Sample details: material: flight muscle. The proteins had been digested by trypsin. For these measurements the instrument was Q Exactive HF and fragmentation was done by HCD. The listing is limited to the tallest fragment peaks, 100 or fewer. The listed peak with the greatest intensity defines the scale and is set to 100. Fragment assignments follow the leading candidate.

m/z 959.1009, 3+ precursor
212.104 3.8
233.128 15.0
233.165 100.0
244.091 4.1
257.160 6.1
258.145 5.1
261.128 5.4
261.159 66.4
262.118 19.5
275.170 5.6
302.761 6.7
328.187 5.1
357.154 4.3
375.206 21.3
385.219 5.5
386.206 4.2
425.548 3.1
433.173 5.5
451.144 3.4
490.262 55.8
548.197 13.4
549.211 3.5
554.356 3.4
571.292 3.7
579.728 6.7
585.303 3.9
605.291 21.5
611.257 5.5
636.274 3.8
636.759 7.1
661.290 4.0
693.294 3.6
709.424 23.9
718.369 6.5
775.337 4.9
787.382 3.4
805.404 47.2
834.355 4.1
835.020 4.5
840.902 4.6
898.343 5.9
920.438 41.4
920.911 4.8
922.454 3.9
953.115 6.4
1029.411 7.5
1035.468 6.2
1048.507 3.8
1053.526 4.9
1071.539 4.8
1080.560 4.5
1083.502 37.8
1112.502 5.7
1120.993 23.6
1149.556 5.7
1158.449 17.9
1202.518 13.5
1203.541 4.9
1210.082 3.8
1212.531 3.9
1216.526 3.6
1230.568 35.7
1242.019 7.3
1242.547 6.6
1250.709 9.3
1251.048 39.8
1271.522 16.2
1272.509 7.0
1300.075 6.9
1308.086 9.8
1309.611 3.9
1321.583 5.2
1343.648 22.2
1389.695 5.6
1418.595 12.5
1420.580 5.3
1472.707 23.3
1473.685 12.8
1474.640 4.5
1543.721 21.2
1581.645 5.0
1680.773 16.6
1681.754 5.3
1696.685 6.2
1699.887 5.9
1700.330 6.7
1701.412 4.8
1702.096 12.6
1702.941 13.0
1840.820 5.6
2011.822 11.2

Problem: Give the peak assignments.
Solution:
275.170  y2
490.262  y4
605.291  y5
718.369  y6
805.404  y7
920.438  y8
1083.502  y9
1230.568  y10
1343.648  y11
1472.707  y12
1543.721  y13
1680.773  y14
840.902  y14^2+
1840.820  y15
920.911  y15^2+
1120.993  y19^2+
1202.518  y20^2+
1251.048  y21^2+
1308.086  y22^2+
261.159  b2
375.206  b3
1035.468  b9
257.160  y2-H2O
258.145  y2-NH3
385.219  y3-H2O
386.206  y3-NH3
787.382  y7-H2O
1212.531  y10-H2O
1242.547  y21-NH3^2+
693.294  b12-H2O^2+
233.165  a2
953.115  precursor-H2O^3+
212.104  internal NP
262.118  internal FN
433.173  internal PYGD
451.144  internal YGDD
548.197  internal PYGDD

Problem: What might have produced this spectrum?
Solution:
* IFNPYGDDIC(+57.02)HAELFYDSLDSQQK - almost certain